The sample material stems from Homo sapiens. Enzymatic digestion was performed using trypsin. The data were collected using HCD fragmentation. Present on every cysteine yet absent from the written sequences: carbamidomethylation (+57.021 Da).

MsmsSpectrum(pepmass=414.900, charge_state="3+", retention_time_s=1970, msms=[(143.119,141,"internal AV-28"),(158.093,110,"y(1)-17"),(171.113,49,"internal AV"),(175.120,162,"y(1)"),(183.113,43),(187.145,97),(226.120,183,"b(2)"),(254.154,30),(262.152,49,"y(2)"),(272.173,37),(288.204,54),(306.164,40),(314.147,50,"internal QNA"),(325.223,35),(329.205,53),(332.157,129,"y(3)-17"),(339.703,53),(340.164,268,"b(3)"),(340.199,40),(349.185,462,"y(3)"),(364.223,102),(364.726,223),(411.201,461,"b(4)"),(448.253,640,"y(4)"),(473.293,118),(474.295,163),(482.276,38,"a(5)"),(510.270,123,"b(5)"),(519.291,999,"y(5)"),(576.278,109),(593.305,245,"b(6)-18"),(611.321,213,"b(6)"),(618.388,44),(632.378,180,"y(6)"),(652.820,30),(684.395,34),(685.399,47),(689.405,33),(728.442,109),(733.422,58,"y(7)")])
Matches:
1. PQNAVTIAVSSR (prob. 99%)
Modified residues: none | Elemental formula: C52H91N17O18 | From protein: Cytosolic 5'-nucleotidase 1A (NT5C1A, Q9BXI3) | Neutral mass: 1241.678 Da